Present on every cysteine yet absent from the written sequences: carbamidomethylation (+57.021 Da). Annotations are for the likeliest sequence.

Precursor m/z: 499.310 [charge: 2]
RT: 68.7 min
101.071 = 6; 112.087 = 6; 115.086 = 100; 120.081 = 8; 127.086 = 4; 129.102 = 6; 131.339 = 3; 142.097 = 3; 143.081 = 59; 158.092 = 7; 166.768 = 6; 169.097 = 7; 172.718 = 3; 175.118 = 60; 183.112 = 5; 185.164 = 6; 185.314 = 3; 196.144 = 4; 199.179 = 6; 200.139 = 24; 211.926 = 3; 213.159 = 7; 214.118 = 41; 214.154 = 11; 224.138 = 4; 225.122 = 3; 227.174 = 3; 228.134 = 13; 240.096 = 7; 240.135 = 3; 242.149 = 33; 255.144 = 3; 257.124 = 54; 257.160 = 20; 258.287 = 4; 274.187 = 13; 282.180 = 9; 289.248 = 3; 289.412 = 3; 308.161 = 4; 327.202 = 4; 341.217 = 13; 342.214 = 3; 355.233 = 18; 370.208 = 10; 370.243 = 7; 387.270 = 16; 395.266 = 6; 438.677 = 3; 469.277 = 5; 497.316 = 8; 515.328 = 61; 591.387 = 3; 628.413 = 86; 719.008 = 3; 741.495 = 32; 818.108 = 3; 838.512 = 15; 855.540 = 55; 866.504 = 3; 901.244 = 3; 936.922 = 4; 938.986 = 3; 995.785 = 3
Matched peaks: 175.118 y_1, 274.187 y_2, 387.270 y_3, 515.328 y_4, 628.413 y_5, 741.495 y_6, 855.540 y_7, 143.081 b_1, 257.124 b_2, 370.208 b_3, 158.092 y_1-NH3, 257.160 y_2-NH3, 370.243 y_3-NH3, 497.316 y_4-H2O, 838.512 y_7-NH3, 240.096 b_2-NH3, 115.086 a_1, 342.214 a_3, 185.164 internal IV-CO, 199.179 internal LL-CO, 200.139 internal NL-CO, 213.159 internal IV, 214.154 internal LQ-CO, 227.174 internal LL, 228.134 internal NL, 242.149 internal LQ, 341.217 internal NLL, 355.233 internal LLQ, 469.277 internal NLLQ, 101.071 imm(Q), 112.087 imm(R-NH3)
Proposed sequence: [+43.0058]-VNLLQIVR
Estimated confidence: 0.99
Modified residues: carbamylation on the N-terminus
Chemical formula: C44H80N14O12
Theoretical neutral mass: 996.6080 Da
Cleavages seen: 7 of 7
Protein: NADH dehydrogenase [ubiquinone] 1 beta subcomplex subunit 1 (NDUFB1, O75438)
Protein positions: 2-9
Precursor neutral mass: 996.605 Da

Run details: Species sampled: Homo sapiens. Recorded for this sample: clinical group: histologically normal; time: adult; material: CD4+ T cells; extract: SDS-PAGE gel protein fractionation; method: gel fractionation, LTQ Orbitrap Velos; fraction: 05. Protease: trypsin. The fragments were produced by HCD.